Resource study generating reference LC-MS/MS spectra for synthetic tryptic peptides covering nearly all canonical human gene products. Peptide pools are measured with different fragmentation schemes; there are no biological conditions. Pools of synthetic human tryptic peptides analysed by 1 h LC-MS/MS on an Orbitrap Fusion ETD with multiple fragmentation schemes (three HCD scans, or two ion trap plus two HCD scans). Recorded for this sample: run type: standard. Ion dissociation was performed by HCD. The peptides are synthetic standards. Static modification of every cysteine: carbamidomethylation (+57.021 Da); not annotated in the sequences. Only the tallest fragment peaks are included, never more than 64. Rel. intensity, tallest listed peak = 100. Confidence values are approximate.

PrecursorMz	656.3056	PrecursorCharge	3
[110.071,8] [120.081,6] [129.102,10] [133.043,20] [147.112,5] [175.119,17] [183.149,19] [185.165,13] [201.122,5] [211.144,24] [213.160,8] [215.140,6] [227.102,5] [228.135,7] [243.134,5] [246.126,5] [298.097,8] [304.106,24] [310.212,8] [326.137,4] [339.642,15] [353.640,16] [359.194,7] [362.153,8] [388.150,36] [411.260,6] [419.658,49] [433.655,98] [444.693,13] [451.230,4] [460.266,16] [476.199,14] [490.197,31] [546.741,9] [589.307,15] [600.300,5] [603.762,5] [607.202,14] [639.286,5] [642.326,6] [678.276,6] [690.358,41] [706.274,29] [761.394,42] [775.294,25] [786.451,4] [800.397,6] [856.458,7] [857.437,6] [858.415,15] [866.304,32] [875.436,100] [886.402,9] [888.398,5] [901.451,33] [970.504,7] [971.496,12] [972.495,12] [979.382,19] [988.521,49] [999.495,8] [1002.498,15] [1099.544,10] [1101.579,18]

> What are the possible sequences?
{"HCHGDVCILNATEWVR": "very high"}

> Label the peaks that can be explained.
175.119 y1+, 460.266 y3+, 589.307 y4+, 690.358 y5+, 761.394 y6+, 875.436 y7+, 988.521 y8+, 298.097 b2+, 607.202 b5+, 304.106 b5++, 706.274 b6+, 353.640 b6++, 866.304 b7+, 433.655 b7++, 979.382 b8+, 490.197 b8++, 546.741 b9++, 603.762 b10++, 858.415 y7-NH3+, 970.504 y8-H2O+, 971.496 y8-NH3+, 678.276 a6+, 228.135 internal LN, 110.071 imm. H, 133.043 imm. C(cam), 972.495 y8-NH3+ 13C

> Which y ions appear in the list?
y1, y3, y4, y5, y6, y7 and y8.

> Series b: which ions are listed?
b2, b5, b6, b7, b8, b9 and b10.

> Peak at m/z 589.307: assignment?
Ion y4+ is the peak at m/z 589.307: the last 4 residues (EWVR), charge 1+.

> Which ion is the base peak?
Ion y7+ is the peak at m/z 875.436: the last 7 residues (NATEWVR), charge 1+.